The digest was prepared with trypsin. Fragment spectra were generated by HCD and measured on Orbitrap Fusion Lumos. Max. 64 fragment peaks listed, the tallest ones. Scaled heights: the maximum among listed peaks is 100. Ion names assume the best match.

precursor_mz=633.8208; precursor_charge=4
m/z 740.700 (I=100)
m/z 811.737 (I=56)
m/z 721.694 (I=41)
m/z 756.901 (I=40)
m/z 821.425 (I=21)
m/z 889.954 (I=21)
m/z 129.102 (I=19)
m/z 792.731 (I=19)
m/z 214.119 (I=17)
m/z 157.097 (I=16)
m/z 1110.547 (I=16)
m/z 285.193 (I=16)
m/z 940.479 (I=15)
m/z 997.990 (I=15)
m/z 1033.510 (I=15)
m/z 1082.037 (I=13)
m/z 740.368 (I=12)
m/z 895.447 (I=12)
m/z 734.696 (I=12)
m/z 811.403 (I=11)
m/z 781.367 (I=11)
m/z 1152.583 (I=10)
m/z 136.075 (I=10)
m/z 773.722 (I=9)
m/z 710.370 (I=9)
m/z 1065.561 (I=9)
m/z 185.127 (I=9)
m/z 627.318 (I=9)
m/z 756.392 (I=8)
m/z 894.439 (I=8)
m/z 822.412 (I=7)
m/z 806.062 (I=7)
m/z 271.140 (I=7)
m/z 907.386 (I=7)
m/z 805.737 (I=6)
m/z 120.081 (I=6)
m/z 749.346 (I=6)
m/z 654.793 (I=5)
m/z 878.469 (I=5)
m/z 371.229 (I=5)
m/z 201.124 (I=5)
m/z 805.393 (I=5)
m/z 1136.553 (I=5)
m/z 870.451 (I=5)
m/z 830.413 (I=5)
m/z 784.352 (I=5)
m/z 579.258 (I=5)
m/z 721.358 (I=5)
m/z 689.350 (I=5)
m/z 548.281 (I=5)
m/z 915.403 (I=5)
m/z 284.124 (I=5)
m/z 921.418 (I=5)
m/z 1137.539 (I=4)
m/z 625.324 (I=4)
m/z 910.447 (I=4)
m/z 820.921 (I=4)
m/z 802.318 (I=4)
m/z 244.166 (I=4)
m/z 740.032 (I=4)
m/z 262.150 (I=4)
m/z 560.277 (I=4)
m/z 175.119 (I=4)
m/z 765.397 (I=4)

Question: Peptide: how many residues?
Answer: 24 amino acid residues.

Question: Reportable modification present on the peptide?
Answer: Yes. Present: a heavy SILAC label on R14 and a heavy SILAC label on R24.

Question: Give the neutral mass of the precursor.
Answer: First m/z − 1.00728, then × 4: 2531.254 Da.

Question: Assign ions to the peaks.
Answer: 185.127 is y1 +R(+10), 710.370 is y6, 910.447 is y8 +AE, 1136.553 is y10 +PE, 756.901 is y13^2+ +PLR(+10), 821.425 is y14^2+ +E, 889.954 is y15^2+ +H, 940.479 is y16^2+ +T, 627.318 is y16^3+, 997.990 is y17^2+ +D, 1033.510 is y18^2+ +A, 1082.037 is y19^2+ +P, 721.694 is y19^3+, 1110.547 is y20^2+ +G, 740.700 is y20^3+, 773.722 is y21^3+ +V, 792.731 is y22^3+ +G, 811.737 is y23^3+ +G, 157.097 is b2 +VG, 214.119 is b3 +G, 740.368 is b22^3+, 129.102 is a2, 271.140 is int. GGVG, 284.124 is int. PAD

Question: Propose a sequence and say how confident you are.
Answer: VGGVGPADTHEPLR(+10)PEAEPGELER(+10)
Reliability: 0.99
Runners-up: none in contention

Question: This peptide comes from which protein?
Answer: Myosin phosphatase Rho-interacting protein (MPRIP, Q6WCQ1), residues 560 to 583.

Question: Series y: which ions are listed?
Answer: y1, y6, y8, y10, y13, y14, y15, y16, y17, y18, y19, y20, y21, y22 and y23.

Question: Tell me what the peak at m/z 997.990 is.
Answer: mz=997.990; ion=y17^2+; description=the last 17 residues (DTHEPLRPEAEPGELER), charge 2+

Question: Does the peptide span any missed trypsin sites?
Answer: It has none.